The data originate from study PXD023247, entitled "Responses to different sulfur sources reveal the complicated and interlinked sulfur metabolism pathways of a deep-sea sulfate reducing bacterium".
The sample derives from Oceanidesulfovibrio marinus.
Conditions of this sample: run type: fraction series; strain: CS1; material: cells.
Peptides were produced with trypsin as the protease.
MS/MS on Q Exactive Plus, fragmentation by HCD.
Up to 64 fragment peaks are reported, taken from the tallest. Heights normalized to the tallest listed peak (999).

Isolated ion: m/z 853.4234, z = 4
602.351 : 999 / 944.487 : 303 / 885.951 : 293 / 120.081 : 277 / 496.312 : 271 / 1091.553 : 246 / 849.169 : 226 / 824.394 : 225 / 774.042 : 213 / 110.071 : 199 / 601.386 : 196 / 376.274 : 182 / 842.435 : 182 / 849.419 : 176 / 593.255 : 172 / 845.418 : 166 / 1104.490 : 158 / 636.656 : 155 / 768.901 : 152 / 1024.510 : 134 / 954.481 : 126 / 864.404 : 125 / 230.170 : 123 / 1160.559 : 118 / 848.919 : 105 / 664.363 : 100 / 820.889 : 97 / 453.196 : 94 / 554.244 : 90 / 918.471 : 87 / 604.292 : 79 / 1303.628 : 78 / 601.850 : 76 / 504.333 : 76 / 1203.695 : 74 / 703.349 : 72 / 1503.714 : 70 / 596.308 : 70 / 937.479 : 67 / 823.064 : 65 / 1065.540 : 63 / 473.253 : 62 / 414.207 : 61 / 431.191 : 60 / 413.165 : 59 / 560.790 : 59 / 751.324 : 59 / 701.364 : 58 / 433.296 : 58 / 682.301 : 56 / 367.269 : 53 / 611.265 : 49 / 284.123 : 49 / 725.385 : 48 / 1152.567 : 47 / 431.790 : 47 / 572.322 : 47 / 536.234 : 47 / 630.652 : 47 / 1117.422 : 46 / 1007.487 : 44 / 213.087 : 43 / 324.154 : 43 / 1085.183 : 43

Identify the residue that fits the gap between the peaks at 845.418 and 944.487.
The gap comes to 99.069. The residue that fits is valine (V), residue mass 99.068.

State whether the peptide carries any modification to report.
Yes - a TMT 6/10/11-plex tag on the N-terminus, a TMT 6/10/11-plex tag on K23 and a TMT 6/10/11-plex tag on K24.

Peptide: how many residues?
24 residues long.

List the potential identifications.
[TMT6plex]-NEVESGVFPDAEHSFSMDPDEEK[TMT6plex]K[TMT6plex], probability 0.99

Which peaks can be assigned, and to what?
376.274 y1 +K[TMT6plex], 367.269 y2++ +K[TMT6plex], 431.790 y3++ +E, 496.312 y4++ +E, 1203.695 y6 +PD, 602.351 y6++, 725.385 y8++ +MD, 768.901 y9++ +S, 842.435 y10++ +F, 885.951 y11++ +S, 954.481 y12++ +H, 636.656 y12+++, 703.349 y14+++ +AE, 1160.559 y16++ +PD, 774.042 y16+++, 823.064 y17+++ +F, 473.253 b2 +[TMT6plex]-NE, 572.322 b3 +V, 701.364 b4 +E, 845.418 b6 +SG, 944.487 b7 +V, 1091.553 b8 +F, 1303.628 b10 +PD, 1503.714 b12 +AE, 820.889 b13++ +H, 864.404 b14++ +S, 1104.490 b18++, 848.919 p-H2O++++, 849.169 p-NH3++++, 213.087 PD internal, 284.123 PDA internal, 413.165 PDAE internal, 431.191 FPDA internal, 110.071 Imm-H, 120.081 Imm-F, 230.170 whole tag, 849.419 p-NH3++++ M+1

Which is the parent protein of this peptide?
3-methyl-2-oxobutanoate hydroxymethyltransferase (panB, A0A6P1Z9Z6), residues 251 to 274.

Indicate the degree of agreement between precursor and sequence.
The calculated m/z equals 853.4221; accordingly, the error equals +1.5 ppm.

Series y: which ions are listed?
y1, y2, y3, y4, y6, y8, y9, y10, y11, y12, y14, y16 and y17.

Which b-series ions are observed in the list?
b2, b3, b4, b6, b7, b8, b10, b12, b13, b14 and b18.